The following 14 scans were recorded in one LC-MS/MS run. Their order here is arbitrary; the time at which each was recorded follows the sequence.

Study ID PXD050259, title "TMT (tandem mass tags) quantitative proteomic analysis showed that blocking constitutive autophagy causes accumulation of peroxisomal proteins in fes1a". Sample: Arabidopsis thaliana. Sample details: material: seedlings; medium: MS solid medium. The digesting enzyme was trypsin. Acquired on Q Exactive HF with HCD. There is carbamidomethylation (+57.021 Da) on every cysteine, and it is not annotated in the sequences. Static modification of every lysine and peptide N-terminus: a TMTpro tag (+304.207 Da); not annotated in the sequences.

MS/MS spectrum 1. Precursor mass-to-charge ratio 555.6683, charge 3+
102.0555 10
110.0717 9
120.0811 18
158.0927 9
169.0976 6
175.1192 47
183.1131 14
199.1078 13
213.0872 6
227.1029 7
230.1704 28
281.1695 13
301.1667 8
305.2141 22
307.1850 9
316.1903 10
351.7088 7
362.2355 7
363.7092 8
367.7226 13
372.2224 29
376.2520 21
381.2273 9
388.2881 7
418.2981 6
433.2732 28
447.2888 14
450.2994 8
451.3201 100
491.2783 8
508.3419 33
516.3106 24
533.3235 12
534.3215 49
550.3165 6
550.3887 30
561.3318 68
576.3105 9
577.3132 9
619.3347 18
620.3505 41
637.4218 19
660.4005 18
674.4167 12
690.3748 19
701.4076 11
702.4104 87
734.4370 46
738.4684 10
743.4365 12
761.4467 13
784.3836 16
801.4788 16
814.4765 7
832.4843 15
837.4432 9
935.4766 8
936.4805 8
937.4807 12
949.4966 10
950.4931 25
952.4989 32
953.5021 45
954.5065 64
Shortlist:
- GAQVTAVPEGK [99%]
Annotation:
y1: 451.32
b3: 561.33
y4: 734.44
y2: 508.34
b2: 433.27
tag ion: 305.21
b4: 660.40
b6: 832.48
b5: 761.45
y4²⁺: 367.72
b5-H2O: 743.44
immonium E: 102.06
b6-H2O: 814.48
b1: 362.24
RT (min): 39.1

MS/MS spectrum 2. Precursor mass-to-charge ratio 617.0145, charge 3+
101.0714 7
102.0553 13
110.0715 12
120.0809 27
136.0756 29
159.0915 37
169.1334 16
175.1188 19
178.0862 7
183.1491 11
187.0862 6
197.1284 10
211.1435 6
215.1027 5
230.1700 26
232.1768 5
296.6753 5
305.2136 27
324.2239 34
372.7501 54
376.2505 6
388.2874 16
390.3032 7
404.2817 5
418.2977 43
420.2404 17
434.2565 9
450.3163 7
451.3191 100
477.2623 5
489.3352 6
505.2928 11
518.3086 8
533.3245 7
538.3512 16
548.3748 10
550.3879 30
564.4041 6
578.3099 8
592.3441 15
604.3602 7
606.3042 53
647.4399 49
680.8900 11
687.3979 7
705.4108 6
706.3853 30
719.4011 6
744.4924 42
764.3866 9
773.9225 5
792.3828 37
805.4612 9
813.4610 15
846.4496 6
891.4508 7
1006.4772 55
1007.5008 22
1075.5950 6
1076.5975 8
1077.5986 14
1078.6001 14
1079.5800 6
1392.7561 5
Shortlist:
- DGEWVDVPPVK [99%]
Annotation:
y1: 451.32
b6: 1006.48
y4²⁺: 372.75
b3: 606.30
y3: 647.44
y4: 744.49
immonium W: 159.09
b4: 792.38
y3²⁺: 324.22
y2: 550.39
tag ion: 305.21
b1: 420.24
internal VP-CO: 169.13
immonium E: 102.06
internal VP: 197.13
a4: 764.39
a3: 578.31
b5: 891.45
b2: 477.26
internal VD: 215.10
RT (min): 70.2

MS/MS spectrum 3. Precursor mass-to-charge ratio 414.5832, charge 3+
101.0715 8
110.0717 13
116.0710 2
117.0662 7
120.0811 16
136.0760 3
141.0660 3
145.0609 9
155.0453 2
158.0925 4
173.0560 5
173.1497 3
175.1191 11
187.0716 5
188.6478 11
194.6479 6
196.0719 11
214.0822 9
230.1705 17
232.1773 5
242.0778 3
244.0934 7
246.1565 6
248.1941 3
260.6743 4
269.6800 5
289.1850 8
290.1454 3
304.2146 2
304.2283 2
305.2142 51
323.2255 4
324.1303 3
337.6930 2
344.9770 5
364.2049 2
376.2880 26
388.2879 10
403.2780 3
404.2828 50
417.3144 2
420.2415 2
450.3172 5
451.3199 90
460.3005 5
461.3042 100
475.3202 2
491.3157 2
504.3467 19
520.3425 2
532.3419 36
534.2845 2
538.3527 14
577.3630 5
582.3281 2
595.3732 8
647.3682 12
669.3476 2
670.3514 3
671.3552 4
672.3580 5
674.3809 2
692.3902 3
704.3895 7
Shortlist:
- VGADGSK [99%]
Annotation:
b2: 461.30
y1: 451.32
tag ion: 305.21
b1: 404.28
b3: 532.34
a1: 376.29
a3: 504.35
y2: 538.35
b4: 647.37
internal GS: 145.06
y3-H2O²⁺: 289.19
y3: 595.37
internal GS-CO: 117.07
internal GAD: 244.09
b5: 704.39
internal DG: 173.06
y2²⁺: 269.68
internal AD: 187.07
y3-H2O: 577.36
y2-H2O²⁺: 260.67
y4-H2O: 692.39
y2-H2O: 520.34
RT (min): 25.0

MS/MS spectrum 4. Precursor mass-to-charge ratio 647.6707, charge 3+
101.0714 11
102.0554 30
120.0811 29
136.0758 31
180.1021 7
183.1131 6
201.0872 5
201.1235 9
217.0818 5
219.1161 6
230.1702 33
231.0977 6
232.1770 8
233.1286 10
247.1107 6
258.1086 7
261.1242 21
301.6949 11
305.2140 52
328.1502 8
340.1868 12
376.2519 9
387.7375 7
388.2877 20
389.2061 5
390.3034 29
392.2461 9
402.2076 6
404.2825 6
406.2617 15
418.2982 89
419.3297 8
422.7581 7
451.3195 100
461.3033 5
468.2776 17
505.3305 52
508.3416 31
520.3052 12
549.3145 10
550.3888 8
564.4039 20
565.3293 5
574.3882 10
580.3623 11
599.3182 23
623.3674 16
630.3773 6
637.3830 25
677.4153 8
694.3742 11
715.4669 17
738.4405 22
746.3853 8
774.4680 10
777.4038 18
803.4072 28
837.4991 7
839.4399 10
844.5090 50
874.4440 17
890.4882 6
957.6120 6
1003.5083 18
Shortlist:
- YMFGAEVTDDGK [99%]
Annotation:
y1: 451.32
tag ion: 305.21
y2: 508.34
immonium Y: 136.08
immonium E: 102.06
immonium F: 120.08
b4: 803.41
b2: 599.32
b5: 874.44
b1: 468.28
y3: 623.37
y5: 839.44
b3: 746.39
internal GAE: 258.11
Looks chimeric with: TVPLEIM(ox)VTGEK, charge 3, m/z 647.71; its peaks: b2 505.33, y2 580.36, y3 637.38, b4 715.47, y5 837.50, b5 844.51
RT (min): 68.5

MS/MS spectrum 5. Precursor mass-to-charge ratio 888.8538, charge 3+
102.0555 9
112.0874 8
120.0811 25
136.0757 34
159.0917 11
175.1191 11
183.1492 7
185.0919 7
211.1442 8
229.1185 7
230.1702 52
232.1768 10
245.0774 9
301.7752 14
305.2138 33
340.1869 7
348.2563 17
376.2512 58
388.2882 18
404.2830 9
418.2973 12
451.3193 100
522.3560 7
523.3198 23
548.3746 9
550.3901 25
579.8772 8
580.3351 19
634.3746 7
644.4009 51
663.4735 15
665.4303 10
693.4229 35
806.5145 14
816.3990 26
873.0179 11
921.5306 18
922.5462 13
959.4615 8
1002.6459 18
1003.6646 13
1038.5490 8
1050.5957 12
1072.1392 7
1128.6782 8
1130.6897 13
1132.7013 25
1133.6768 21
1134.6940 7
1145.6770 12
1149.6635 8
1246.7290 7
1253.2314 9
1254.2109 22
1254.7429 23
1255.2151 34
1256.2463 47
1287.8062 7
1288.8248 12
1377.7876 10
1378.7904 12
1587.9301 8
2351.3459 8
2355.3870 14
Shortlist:
- AFGIIDEVIDERPLELVK [99%]
Annotation:
y1: 451.32
b1: 376.25
y8²⁺: 644.40
b4: 693.42
tag ion: 305.21
y2: 550.39
immonium F: 120.08
b2: 523.32
b3: 580.34
y6: 1002.65
b6: 921.53
a1: 348.26
y3: 663.47
b5: 806.51
b7: 1050.60
a4: 665.43
immonium E: 102.06
y7²⁺: 579.88
b8: 1149.66
immonium R-NH3: 112.09
internal PLE: 340.19
y8: 1287.81
RT (min): 80.4

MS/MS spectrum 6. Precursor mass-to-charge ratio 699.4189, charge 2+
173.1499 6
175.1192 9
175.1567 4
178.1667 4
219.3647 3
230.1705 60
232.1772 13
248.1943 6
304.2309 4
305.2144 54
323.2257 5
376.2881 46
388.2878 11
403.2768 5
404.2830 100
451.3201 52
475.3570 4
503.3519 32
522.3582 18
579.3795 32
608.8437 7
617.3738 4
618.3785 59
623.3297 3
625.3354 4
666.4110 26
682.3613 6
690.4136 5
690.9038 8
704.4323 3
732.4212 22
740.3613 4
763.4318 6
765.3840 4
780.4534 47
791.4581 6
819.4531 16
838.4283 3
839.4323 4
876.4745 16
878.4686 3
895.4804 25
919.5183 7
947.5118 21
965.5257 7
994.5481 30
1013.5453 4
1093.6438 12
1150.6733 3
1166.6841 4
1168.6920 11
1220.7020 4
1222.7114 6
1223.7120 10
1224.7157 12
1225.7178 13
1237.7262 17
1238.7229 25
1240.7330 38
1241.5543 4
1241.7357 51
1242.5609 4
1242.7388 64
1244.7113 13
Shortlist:
- VVDNSGAK [99%]
Annotation:
b1: 404.28
b3: 618.38
tag ion: 305.21
y1: 451.32
y5: 780.45
a1: 376.29
b2: 503.35
y3: 579.38
y7: 994.55
y4: 666.41
y6: 895.48
b4: 732.42
b7: 947.51
y2: 522.36
b6: 876.47
b5: 819.45
precursor-NH3²⁺: 690.90
a7: 919.52
a5: 791.46
y5-NH3: 763.43
precursor-H2O²⁺: 690.41
a2: 475.36
RT (min): 29.3

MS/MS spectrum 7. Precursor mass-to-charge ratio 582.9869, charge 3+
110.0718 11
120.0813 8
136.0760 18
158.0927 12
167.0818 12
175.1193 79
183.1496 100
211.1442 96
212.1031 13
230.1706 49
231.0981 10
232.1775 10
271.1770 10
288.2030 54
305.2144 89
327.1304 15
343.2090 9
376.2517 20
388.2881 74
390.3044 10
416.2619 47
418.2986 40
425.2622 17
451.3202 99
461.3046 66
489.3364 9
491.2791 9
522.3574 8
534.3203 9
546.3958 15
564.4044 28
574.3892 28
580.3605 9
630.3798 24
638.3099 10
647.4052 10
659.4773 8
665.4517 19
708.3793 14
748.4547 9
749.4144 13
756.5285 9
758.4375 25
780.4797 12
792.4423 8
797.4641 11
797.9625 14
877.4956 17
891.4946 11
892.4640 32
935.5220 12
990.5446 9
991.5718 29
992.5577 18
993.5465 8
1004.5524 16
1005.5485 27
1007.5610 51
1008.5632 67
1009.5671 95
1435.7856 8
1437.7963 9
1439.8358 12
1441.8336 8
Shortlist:
- LPDAGPPSPADHLR [99%]
Annotation:
tag ion: 305.21
y1: 175.12
y2: 288.20
b1: 418.30
y8: 892.46
b5: 758.44
b3: 630.38
y3: 425.26
y6: 708.38
y1-NH3: 158.09
immonium H: 110.07
y2-NH3: 271.18
a1: 390.30
RT (min): 45.3

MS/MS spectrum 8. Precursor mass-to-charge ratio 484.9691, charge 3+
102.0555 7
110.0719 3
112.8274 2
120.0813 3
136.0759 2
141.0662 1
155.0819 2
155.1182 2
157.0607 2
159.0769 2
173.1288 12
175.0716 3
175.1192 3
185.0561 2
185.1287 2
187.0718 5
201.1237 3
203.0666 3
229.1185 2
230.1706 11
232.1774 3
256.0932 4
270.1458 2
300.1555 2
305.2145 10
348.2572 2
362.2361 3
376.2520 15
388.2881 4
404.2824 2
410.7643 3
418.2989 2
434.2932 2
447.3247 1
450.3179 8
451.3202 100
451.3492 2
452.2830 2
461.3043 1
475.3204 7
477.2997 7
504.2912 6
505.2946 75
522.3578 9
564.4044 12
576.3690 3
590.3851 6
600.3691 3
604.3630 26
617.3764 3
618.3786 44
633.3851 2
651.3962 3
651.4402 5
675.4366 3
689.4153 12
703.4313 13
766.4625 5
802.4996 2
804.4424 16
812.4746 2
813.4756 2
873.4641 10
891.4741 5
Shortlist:
- GIEVVEAK [99%]
Annotation:
y1: 451.32
b3: 604.36
b4: 703.43
tag ion: 305.21
y2: 522.36
b2: 475.32
immonium E: 102.06
b1: 362.24
y3: 651.40
a3: 576.37
a4: 675.44
internal VEA: 300.16
y3-H2O: 633.39
y1-NH3: 434.29
b5: 802.50
a2: 447.32
Looks chimeric with: AEIADSIK, charge 3, m/z 485.63; its peaks: b2 505.29, y2 564.40, b3 618.38, y3 651.44, b4 689.42, y4 766.46, b5 804.44, b6 891.47
RT (min): 52.5

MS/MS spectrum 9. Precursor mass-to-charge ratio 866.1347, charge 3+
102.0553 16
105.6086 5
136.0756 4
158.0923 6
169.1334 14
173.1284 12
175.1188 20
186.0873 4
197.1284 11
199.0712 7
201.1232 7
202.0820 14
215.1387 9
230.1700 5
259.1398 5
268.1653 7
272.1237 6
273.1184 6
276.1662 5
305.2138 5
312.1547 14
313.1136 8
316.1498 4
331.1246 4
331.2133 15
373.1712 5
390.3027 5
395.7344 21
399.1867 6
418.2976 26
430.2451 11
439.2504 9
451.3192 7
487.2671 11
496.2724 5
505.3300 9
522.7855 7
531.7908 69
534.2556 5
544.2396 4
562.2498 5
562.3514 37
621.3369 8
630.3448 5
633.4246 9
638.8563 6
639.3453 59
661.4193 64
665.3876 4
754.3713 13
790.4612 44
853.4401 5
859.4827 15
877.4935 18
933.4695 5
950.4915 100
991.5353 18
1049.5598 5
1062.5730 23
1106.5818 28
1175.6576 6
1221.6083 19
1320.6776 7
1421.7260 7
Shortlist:
- ISGVESNALTVDGVPVDSYLTR [99%]
Annotation:
y8: 950.49
b4: 661.42
y5: 639.35
b5: 790.46
b3: 562.35
y10: 1106.58
b1: 418.30
b8: 1062.57
y1: 175.12
y11: 1221.61
b7: 991.54
b6: 877.49
immonium E: 102.06
b6-H2O: 859.48
internal SN: 202.08
internal VP-CO: 169.13
internal PVD: 312.15
y6: 754.37
internal TV-CO: 173.13
internal VP: 197.13
b2: 505.33
a4: 633.42
internal LT: 215.14
internal ESN-H2O: 313.11
y5-H2O: 621.34
y13: 1421.73
internal TV: 201.12
y12: 1320.68
internal SNA: 273.12
internal PVDS: 399.19
internal VDG: 272.12
y1-NH3: 158.09
b9: 1175.66
y2: 276.17
y8-NH3: 933.47
tag ion: 305.21
a1: 390.30
internal SGVE: 373.17
internal PVDSY: 562.25
y2-NH3: 259.14
y7: 853.44
y9: 1049.56
internal NA: 186.09
immonium Y: 136.08
internal VES: 316.15
internal ESN: 331.12
RT (min): 76.0

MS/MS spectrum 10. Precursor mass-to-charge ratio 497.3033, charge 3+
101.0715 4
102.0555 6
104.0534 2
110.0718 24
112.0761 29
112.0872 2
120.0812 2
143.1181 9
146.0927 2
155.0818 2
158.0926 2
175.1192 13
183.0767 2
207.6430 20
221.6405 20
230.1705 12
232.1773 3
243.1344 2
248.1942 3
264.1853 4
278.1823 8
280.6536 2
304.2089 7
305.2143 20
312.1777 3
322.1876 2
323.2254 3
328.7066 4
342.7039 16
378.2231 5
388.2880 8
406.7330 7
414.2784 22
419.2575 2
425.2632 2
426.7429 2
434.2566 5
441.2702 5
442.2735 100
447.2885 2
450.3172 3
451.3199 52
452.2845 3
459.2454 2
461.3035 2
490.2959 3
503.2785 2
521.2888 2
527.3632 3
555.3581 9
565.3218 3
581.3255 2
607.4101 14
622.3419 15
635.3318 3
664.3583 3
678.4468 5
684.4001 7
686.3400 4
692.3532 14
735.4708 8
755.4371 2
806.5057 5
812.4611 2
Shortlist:
- HLEQARK [90%]
Annotation:
b1: 442.27
y1: 451.32
immonium H: 110.07
a1: 414.28
tag ion: 305.21
b1²⁺: 221.64
b3²⁺: 342.70
b2: 555.36
b2²⁺: 278.18
b3: 684.40
b4²⁺: 406.73
immonium E: 102.06
immonium Q: 101.07
a2: 527.36
internal LE: 243.13
immonium R-NH3: 112.09
b4: 812.46
RT (min): 24.7

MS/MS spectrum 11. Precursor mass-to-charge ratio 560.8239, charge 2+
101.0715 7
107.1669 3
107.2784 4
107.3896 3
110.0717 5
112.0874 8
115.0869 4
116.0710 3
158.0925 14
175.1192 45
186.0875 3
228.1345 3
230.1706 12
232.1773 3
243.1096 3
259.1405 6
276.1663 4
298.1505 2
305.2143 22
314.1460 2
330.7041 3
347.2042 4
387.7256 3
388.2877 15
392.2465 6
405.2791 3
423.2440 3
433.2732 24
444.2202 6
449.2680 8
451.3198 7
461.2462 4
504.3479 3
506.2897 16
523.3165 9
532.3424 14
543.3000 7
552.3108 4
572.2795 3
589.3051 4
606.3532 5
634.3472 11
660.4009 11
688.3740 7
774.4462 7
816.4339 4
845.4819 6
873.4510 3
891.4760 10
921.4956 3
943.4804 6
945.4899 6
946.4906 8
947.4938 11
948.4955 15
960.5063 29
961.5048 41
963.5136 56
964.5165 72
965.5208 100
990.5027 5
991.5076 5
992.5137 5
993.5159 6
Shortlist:
- QVQNATR [99%]
Annotation:
y1: 175.12
b1: 433.27
tag ion: 305.21
b2: 532.34
y1-NH3: 158.09
b3: 660.40
immonium R-NH3: 112.09
b4: 774.45
immonium Q: 101.07
y6: 688.37
y2-NH3: 259.14
y4-NH3: 444.22
b5: 845.48
y5: 589.31
y4: 461.25
precursor-NH3²⁺: 552.31
y2: 276.17
y3: 347.20
a1: 405.28
y5-NH3: 572.28
a2: 504.35
internal QNA: 314.15
RT (min): 13.7

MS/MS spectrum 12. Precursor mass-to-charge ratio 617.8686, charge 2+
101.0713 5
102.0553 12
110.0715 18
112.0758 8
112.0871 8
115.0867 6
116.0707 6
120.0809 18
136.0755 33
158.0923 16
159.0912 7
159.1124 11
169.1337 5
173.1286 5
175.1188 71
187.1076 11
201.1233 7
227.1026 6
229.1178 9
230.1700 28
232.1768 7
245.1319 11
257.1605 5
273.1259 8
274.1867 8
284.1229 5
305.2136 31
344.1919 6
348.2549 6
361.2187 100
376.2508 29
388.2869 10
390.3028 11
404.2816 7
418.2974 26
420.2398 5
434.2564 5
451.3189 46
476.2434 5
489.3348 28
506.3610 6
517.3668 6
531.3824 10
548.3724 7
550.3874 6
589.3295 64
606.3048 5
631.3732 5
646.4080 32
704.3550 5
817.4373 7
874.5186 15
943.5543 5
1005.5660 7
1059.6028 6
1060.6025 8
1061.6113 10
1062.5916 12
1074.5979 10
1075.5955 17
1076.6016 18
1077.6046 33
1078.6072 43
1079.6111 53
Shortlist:
- LLDLDSVR [99%]
Annotation:
y3: 361.22
y1: 175.12
y5: 589.33
b3: 646.41
tag ion: 305.21
b1: 418.30
y1-NH3: 158.09
b5: 874.52
a1: 390.30
b2: 531.38
y2: 274.19
immonium R-NH3: 112.09
y7: 817.44
y3-NH3: 344.19
y4: 476.24
y2-NH3: 257.16
y6: 704.36
RT (min): 72.3

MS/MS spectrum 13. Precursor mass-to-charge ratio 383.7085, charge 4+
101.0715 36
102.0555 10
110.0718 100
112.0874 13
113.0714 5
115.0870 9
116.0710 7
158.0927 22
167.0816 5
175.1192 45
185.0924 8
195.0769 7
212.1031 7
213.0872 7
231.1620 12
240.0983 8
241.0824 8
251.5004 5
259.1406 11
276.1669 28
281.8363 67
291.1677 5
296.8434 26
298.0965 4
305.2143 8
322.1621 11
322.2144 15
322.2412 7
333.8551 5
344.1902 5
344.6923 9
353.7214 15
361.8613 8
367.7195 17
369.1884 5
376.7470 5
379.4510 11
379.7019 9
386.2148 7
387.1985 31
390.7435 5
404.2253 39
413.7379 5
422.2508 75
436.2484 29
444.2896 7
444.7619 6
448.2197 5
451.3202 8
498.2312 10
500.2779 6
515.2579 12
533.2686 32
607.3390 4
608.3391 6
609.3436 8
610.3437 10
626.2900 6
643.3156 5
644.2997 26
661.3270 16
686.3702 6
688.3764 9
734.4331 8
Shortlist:
- RICHQEQTR [99%]
Annotation:
immonium H: 110.07
y1: 175.12
y3: 404.23
immonium Q: 101.07
y4: 533.27
y3-NH3: 387.20
b4²⁺: 436.25
y2: 276.17
y5-NH3: 644.30
y1-NH3: 158.09
b3²⁺: 367.72
y5: 661.33
immonium R-NH3: 112.09
b1²⁺: 231.16
y4-H2O: 515.26
y2-NH3: 259.14
y5-H2O²⁺: 322.16
precursor-NH3⁴⁺: 379.45
immonium E: 102.06
precursor-NH3⁴⁺ iso1: 379.70
b3: 734.43
tag ion: 305.21
y3-H2O: 386.21
b5²⁺: 500.28
b5³⁺: 333.86
y5-H2O: 643.32
b4³⁺: 291.17
internal CH: 298.10
RT (min): 10.6

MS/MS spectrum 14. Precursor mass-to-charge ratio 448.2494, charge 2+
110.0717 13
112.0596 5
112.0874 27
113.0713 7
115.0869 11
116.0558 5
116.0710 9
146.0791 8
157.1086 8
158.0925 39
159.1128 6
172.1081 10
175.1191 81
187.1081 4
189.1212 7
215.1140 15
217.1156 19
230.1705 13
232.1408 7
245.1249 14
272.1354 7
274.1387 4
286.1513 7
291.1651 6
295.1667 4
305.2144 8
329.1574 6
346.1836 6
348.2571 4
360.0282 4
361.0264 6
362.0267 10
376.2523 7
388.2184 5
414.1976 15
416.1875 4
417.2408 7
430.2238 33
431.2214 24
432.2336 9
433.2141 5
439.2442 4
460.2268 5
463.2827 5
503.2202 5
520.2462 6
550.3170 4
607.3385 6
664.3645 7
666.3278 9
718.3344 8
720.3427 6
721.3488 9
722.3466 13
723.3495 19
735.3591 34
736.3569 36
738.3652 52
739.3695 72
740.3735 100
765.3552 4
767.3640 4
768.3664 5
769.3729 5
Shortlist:
- ASSGGGR [98%]
Annotation:
y1: 175.12
y1-NH3: 158.09
immonium R-NH3: 112.09
y2-NH3: 215.11
tag ion: 305.21
y1-H2O: 157.11
b1: 376.25
b5: 664.36
y3-NH3: 272.14
y2: 232.14
y4-NH3: 329.16
y6: 520.25
b4: 607.34
y4: 346.18
y6-NH3: 503.22
b2: 463.28
y5: 433.21
a1: 348.26
precursor-H2O²⁺: 439.24
y5-NH3: 416.19
b3: 550.32
RT (min): 9.6